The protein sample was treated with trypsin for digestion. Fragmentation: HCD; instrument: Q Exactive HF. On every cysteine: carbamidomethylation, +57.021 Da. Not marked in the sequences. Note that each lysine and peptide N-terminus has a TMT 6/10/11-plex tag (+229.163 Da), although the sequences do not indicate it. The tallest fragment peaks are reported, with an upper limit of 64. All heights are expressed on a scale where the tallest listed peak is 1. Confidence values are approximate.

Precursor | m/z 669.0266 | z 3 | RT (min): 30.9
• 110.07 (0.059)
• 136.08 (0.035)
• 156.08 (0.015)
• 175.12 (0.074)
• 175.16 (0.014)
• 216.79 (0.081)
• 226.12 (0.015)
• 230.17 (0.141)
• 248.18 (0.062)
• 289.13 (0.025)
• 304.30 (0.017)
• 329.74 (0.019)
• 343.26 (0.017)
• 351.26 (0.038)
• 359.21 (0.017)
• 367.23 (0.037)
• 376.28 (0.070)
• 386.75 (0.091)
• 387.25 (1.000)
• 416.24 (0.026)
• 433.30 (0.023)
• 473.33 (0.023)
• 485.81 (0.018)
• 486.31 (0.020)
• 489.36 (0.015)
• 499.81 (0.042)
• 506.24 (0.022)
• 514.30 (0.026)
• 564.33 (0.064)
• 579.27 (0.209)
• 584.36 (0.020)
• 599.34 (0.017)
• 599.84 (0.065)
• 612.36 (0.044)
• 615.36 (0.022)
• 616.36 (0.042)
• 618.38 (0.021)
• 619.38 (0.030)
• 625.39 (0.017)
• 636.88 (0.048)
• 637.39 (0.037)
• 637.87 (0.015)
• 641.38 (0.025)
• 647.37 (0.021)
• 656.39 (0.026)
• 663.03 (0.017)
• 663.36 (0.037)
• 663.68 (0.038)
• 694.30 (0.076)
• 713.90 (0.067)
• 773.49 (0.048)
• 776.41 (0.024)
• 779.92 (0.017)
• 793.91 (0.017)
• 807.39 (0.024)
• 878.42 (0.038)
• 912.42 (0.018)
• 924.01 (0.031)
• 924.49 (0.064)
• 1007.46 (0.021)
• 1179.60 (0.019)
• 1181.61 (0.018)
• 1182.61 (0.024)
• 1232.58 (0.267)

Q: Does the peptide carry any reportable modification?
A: Yes. Present: deamidation on N9.

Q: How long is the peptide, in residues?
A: Number of residues: 13.

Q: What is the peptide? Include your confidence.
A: {"KADPQEAIN[Deamidated]CLMR": "99%"}

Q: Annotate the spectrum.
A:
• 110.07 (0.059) [unknown]
• 136.08 (0.035) [unknown]
• 156.08 (0.015) [unknown]
• 175.12 (0.074) [y1]
• 175.16 (0.014) [unknown]
• 216.79 (0.081) [unknown]
• 226.12 (0.015) [int(PQ)]
• 230.17 (0.141) [whole tag]
• 248.18 (0.062) [unknown]
• 289.13 (0.025) [y2-NH3]
• 304.30 (0.017) [unknown]
• 329.74 (0.019) [b2^2+]
• 343.26 (0.017) [unknown]
• 351.26 (0.038) [unknown]
• 359.21 (0.017) [unknown]
• 367.23 (0.037) [unknown]
• 376.28 (0.070) [unknown]
• 386.75 (0.091) [unknown]
• 387.25 (1.000) [b3^2+]
• 416.24 (0.026) [unknown]
• 433.30 (0.023) [unknown]
• 473.33 (0.023) [unknown]
• 485.81 (0.018) [unknown]
• 486.31 (0.020) [unknown]
• 489.36 (0.015) [unknown]
• 499.81 (0.042) [b5^2+]
• 506.24 (0.022) [unknown]
• 514.30 (0.026) [unknown]
• 564.33 (0.064) [b6^2+]
• 579.27 (0.209) [y4]
• 584.36 (0.020) [unknown]
• 599.34 (0.017) [unknown]
• 599.84 (0.065) [b7^2+]
• 612.36 (0.044) [unknown]
• 615.36 (0.022) [unknown]
• 616.36 (0.042) [unknown]
• 618.38 (0.021) [unknown]
• 619.38 (0.030) [unknown]
• 625.39 (0.017) [unknown]
• 636.88 (0.048) [unknown]
• 637.39 (0.037) [unknown]
• 637.87 (0.015) [unknown]
• 641.38 (0.025) [unknown]
• 647.37 (0.021) [unknown]
• 656.39 (0.026) [b8^2+]
• 663.03 (0.017) [parent-H2O^3+]
• 663.36 (0.037) [parent-H2O^3+ isotope]
• 663.68 (0.038) [unknown]
• 694.30 (0.076) [y5]
• 713.90 (0.067) [b9^2+]
• 773.49 (0.048) [b3]
• 776.41 (0.024) [unknown]
• 779.92 (0.017) [unknown]
• 793.91 (0.017) [unknown]
• 807.39 (0.024) [y6]
• 878.42 (0.038) [y7]
• 912.42 (0.018) [unknown]
• 924.01 (0.031) [unknown]
• 924.49 (0.064) [unknown]
• 1007.46 (0.021) [y8]
• 1179.60 (0.019) [unknown]
• 1181.61 (0.018) [unknown]
• 1182.61 (0.024) [unknown]
• 1232.58 (0.267) [y10]